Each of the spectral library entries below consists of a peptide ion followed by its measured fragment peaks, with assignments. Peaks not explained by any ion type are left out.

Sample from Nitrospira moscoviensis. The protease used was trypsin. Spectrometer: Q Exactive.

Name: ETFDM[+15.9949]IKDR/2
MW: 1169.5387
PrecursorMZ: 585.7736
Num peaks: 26
84.045 181 Imm-E-H2O
84.081 206 Imm-K-NH3
86.097 266 Imm-L/I
102.055 247 a1
112.087 142 Imm-R-NH3
120.080 996 Imm-F
175.118 999 y1
203.101 308 a2
213.086 284 b2-H2O
231.097 224 b2
235.107 77 FD-CO internal
263.101 135 FD internal
290.144 287 y2
365.196 150 y6-CH4SO++
397.195 134 y6++
410.133 78 FDM[+15.9949] internal
418.239 320 y3
438.729 260 y7-CH4SO++
470.729 189 y7++
475.181 139 b4-H2O
489.252 134 y8-CH4SO++
521.254 135 y8++
531.320 218 y4
614.356 267 y5-CH4SO
729.387 325 y6-CH4SO
876.448 168 y7-CH4SO
Est. probability: 99%